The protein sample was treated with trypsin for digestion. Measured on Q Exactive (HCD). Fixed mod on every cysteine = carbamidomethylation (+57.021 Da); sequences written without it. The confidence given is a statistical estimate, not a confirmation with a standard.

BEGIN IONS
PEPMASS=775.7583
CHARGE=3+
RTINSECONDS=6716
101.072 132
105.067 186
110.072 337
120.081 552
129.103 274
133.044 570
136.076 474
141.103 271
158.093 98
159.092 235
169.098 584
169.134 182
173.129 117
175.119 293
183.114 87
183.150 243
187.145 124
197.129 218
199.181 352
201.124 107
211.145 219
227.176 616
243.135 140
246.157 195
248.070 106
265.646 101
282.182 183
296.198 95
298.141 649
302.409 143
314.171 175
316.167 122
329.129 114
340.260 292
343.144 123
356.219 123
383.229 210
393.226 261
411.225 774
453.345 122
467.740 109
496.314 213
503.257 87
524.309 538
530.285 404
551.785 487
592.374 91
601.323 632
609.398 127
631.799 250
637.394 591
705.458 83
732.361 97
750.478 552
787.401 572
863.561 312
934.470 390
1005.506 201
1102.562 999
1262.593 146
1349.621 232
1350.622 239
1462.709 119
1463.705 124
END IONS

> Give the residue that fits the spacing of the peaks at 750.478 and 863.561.
The gap equals 113.083 and corresponds to leucine or isoleucine (L/I), which has a residue mass of 113.084.

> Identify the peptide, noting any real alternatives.
LPAELLLLLSCPAFWAHFAR, probability 99%

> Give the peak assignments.
- y9, 1102.56
- b4, 411.23
- internal PAE, 298.14
- y5, 601.32
- internal LL, 227.18
- b6, 637.39
- internal PA, 169.10
- y6, 787.40
- immonium C(cam), 133.04
- immonium F, 120.08
- b7, 750.48
- b5, 524.31
- y9^2, 551.79
- y4, 530.29
- y7, 934.47
- internal LL-CO, 199.18
- immonium H, 110.07
- b8, 863.56
- y1, 175.12
- internal LLL, 340.26
- internal PA-CO, 141.10
- y3, 393.23
- y10^2, 631.80
- a2, 183.15
- y11 isotope, 1350.62
- immonium W, 159.09
- y11, 1349.62
- b2, 211.15
- a5, 496.31
- a4, 383.23
- y8, 1005.51
- y2, 246.16
- b3, 282.18
- internal AEL, 314.17
- y10, 1262.59
- internal EL, 243.14
- a6, 609.40
- y12 isotope, 1463.71
- internal ELL, 356.22
- internal PAF, 316.17
- internal LLLL, 453.35
- y12, 1462.71
- internal LS-CO, 173.13
- internal CPA, 329.13
- y7^2, 467.74
- internal LS, 201.12
- internal SC, 248.07
- y4^2, 265.65
- y1-NH3, 158.09
- y8^2, 503.26
- internal LS-H2O, 183.11

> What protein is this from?
Peroxisomal leader peptide-processing protease (TYSND1, Q2T9J0), residues 130 to 149.

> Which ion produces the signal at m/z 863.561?
The signal at m/z 863.561 is annotated b8: the first 8 residues (LPAELLLL), charge 1+.

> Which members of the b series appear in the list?
b2, b3, b4, b5, b6, b7 and b8.

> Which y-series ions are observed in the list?
y1, y2, y3, y4, y5, y6, y7, y8, y9, y10, y11 and y12.